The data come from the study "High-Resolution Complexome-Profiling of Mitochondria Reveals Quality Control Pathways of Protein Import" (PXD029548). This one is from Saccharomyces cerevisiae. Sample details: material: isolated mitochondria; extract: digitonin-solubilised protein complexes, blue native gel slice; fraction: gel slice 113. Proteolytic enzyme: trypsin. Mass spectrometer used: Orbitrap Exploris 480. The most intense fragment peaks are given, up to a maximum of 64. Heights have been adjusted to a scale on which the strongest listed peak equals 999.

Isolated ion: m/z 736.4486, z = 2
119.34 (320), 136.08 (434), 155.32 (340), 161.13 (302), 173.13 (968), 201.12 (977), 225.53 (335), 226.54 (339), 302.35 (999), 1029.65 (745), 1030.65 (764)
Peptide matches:
  SIIEPIVNFALKK, low, 60%
Annotated peaks:
m/z 173.13: a2
m/z 201.12: b2
m/z 1029.65: y9
m/z 1030.65: y9 M+1